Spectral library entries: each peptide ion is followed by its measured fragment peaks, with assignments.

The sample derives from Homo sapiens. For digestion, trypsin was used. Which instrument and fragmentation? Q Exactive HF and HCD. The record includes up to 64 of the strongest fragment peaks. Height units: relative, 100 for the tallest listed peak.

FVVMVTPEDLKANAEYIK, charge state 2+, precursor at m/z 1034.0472
120.081 25 "imm. F"
129.103 11 "y1-H2O"
130.087 8 "y1-NH3"
136.076 8 "imm. Y"
147.113 14 "y1"
155.118 6
159.092 7
201.124 11 "int. VT"
203.122 18 "int. VM-CO"
219.150 49 "a2"
228.135 13
230.114 9
231.117 31 "int. VM"
247.145 100 "b2"
260.198 8 "y2"
285.162 9
301.192 12
329.182 7
330.185 21 "int. VVM"
332.163 14 "int. MVT"
333.197 8
342.131 17 "int. PED"
344.162 7
346.213 89 "b3"
348.189 6
378.186 18
401.258 11
404.231 9
423.262 8 "y3"
429.254 9 "int. VVMV"
431.235 6 "int. VMVT"
432.234 6
443.181 7 "int. TPED"
447.262 7
448.183 7
449.260 16 "a4"
455.216 8 "int. PEDL"
477.255 31 "b4"
519.259 12
539.357 9
560.292 6
576.324 6 "b5"
578.304 7
583.315 7 "int. PEDLK"
590.297 7
603.357 10
695.866 17 "y12++"
737.385 13 "y6"
746.392 9 "y13++"
808.423 19 "y7"
936.519 10 "y8"
968.473 9
978.456 7
1049.607 13 "y9"
1065.494 8
1131.535 10
1164.632 6 "y10"
1166.540 13
1244.616 9
1275.724 8
1279.621 9
1390.726 47 "y12"
1491.774 21 "y13"
1590.840 7 "y14"
Assignment confidence: 99%